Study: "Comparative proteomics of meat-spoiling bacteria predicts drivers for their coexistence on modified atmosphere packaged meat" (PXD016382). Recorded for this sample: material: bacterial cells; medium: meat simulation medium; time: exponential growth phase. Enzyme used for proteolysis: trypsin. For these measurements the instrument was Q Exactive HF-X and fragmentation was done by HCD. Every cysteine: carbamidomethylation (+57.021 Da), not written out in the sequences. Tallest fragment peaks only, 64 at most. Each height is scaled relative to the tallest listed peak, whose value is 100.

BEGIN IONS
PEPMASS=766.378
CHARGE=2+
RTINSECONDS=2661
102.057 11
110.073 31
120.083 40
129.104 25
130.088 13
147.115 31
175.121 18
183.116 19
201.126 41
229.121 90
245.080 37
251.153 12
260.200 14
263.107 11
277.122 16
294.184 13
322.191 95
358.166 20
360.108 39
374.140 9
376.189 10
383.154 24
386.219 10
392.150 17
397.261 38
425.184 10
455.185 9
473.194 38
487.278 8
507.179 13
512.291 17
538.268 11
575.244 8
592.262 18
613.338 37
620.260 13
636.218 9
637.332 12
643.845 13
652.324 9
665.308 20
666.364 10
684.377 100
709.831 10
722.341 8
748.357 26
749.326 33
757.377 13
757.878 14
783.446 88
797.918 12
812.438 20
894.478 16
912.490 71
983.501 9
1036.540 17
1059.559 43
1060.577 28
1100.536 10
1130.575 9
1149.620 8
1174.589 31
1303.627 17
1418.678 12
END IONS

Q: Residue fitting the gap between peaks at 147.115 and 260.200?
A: gap=113.085; residue=leucine or isoleucine (L/I); residue mass=113.084

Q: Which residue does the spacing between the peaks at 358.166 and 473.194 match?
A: Taking the difference yields 115.028, in agreement with aspartate (D), residue mass 115.027.

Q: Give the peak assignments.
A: 102.057 imm E, 110.073 imm H, 120.083 imm F, 129.104 y1-18, 130.088 y1-17, 147.115 y1, 201.126 a2, 229.121 b2, 245.080 internal DE, 251.153 internal HL, 260.200 y2, 263.107 internal DF, 277.122 internal FE, 358.166 b3, 360.108 internal DED, 374.140 internal EDF-18, 376.189 internal FEV, 392.150 internal EDF, 397.261 y3, 425.184 internal ATDH, 455.185 b4-18, 473.194 b4, 507.179 internal DEDF, 512.291 y4, 613.338 y5, 620.260 b5, 652.324 y11^2, 666.364 y6-18, 684.377 y6, 709.831 y12^2, 757.377 p-18^2, 757.878 p-18^2 isotope, 783.446 y7, 894.478 y8-18, 912.490 y8, 1059.559 y9, 1174.589 y10, 1303.627 y11

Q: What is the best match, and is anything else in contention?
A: LDEDFEVATDHLK - 0.99
Probably co-isolated: VGVM[+15.9949]FGNPEVTPGGR, 2+, precursor 766.89. Ions: 175.121 y1, 386.219 y4, 812.438 y8, 983.501 y10, 1130.575 y11